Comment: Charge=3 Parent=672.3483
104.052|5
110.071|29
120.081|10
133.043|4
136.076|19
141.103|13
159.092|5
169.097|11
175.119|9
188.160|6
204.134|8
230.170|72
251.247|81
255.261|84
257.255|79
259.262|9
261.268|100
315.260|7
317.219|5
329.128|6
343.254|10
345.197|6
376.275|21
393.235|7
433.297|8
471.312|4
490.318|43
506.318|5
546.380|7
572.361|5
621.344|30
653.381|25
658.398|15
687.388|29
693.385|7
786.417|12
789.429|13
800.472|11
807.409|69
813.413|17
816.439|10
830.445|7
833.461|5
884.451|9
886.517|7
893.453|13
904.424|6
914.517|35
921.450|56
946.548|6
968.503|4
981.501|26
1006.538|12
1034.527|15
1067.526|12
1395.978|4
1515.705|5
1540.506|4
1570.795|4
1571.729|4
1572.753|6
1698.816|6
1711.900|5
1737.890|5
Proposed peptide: [TMT6plex]-YIDADNLPAC[Carbamidomethyl]YGGK[TMT6plex] - almost certain
Modifications: a TMT 6/10/11-plex tag on the N-terminus, carbamidomethylation on C10 and a TMT 6/10/11-plex tag on K14 | Calculated mass: 2014.0236 Da | Explained intensity: 40% | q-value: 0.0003 | Stretches of unproven order: A4-D5
Peak annotations:
104.052|5 ?
110.071|29 ?
120.081|10 ?
133.043|4 imm(C(cam))
136.076|19 imm(Y)
141.103|13 ?
159.092|5 ?
169.097|11 ?
175.119|9 ?
188.160|6 ?
204.134|8 ?
230.170|72 tag ion
251.247|81 ?
255.261|84 ?
257.255|79 ?
259.262|9 ?
261.268|100 ?
315.260|7 ?
317.219|5 ?
329.128|6 int(PAC[Carbamidomethyl])
343.254|10 ?
345.197|6 ?
376.275|21 y1
393.235|7 b1
433.297|8 y2
471.312|4 ?
490.318|43 y3
506.318|5 b2
546.380|7 ?
572.361|5 ?
621.344|30 b3
653.381|25 y4
658.398|15 ?
687.388|29 ?
693.385|7 ?
786.417|12 ?
789.429|13 ?
800.472|11 ?
807.409|69 b5
813.413|17 y5
816.439|10 ?
830.445|7 ?
833.461|5 ?
884.451|9 y6
886.517|7 ?
893.453|13 a6
904.424|6 b6-NH3
914.517|35 ?
921.450|56 b6
946.548|6 ?
968.503|4 ?
981.501|26 y7
1006.538|12 a7
1034.527|15 b7
1067.526|12 ?
1395.978|4 ?
1515.705|5 ?
1540.506|4 ?
1570.795|4 ?
1571.729|4 ?
1572.753|6 ?
1698.816|6 ?
1711.900|5 ?
1737.890|5 ?

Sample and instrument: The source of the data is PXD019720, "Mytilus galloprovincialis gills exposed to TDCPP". Species: Mytilus galloprovincialis. Protease: trypsin. The instrument was LTQ Orbitrap Elite.